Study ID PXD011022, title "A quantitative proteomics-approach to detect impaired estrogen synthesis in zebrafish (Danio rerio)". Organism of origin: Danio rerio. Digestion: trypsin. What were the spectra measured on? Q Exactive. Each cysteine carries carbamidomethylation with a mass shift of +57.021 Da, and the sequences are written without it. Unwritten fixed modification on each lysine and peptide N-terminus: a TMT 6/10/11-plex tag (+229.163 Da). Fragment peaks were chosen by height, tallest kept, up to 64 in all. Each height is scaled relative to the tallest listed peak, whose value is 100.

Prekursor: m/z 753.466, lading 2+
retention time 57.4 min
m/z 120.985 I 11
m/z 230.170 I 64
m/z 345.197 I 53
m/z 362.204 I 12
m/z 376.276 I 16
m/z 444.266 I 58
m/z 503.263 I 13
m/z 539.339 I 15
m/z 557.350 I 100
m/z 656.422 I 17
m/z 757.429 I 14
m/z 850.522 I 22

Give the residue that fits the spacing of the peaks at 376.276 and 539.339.
Observed difference: 163.063. Matching residue: tyrosine (Y). Residue mass: 163.063.

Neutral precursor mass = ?
It comes to 1504.917 Da, via (m/z − 1.00728) × 2.

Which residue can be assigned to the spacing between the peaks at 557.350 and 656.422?
Spacing 99.072 -> valine (V), residue mass 99.068.

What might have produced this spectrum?
DVLVPTIYK
Probability correct: 0.99
Alternative assignments: none found

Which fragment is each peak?
376.276	y1
539.339	y2
850.522	y5
345.197	b1
444.266	b2
557.350	b3
656.422	b4
230.170	whole tag

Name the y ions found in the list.
y1, y2 and y5.

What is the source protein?
Fibrinogen alpha chain (fga, B8A5L6), residues 227 to 235.